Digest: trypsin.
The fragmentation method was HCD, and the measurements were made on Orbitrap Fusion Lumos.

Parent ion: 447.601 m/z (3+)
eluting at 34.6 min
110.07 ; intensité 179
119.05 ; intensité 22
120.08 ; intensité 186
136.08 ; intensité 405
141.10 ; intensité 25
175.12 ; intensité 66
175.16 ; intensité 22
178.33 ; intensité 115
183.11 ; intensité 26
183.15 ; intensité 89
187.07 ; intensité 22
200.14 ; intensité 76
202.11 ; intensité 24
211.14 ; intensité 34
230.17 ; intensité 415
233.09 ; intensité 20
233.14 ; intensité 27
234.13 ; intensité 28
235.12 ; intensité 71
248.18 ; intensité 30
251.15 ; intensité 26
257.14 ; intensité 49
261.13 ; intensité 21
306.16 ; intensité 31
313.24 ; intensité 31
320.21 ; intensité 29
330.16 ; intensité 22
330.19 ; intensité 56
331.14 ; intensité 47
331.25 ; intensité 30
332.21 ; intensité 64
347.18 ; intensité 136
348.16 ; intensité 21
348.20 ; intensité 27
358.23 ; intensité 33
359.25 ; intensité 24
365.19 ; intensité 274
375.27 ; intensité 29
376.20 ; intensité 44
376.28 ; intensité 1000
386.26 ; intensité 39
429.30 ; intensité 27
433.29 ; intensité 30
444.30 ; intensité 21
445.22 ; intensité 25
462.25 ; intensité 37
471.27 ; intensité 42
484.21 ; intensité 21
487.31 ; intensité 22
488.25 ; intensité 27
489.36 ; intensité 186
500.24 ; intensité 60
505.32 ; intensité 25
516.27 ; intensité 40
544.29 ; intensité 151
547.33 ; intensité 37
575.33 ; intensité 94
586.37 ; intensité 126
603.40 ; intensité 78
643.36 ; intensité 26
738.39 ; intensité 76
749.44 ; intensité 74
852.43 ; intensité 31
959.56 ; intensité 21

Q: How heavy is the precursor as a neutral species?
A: 1339.781 Da, from (m/z − 1.00728) × 3.

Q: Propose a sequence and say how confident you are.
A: NIHPIYNIK[TMT6plex]
Posterior probability: 99%

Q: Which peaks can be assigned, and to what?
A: {"110.07": "immonium H", "136.08": "immonium Y", "183.15": "int(PI-CO)", "200.14": "a2+", "211.14": "int(PI)", "230.17": "cleaved tag", "235.12": "int(HP)", "251.15": "int(IH)", "347.18": "b3-H2O+", "348.16": "b3-NH3+", "348.20": "int(IHP)", "359.25": "y1-NH3+", "365.19": "b3+", "376.28": "y1+", "445.22": "b4-NH3+", "462.25": "b4+", "488.25": "int(PIYN)", "489.36": "y2+", "547.33": "a5+", "575.33": "b5+", "586.37": "y3-NH3+", "603.40": "y3+", "738.39": "b6+", "749.44": "y4-NH3+", "852.43": "b7+", "959.56": "y6-NH3+"}

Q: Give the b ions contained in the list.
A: b3, b4, b5, b6 and b7.

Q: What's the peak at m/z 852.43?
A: That peak, m/z 852.43, is b7+: the first 7 residues (NIHPIYN), charge 1+.

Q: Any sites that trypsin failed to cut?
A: No.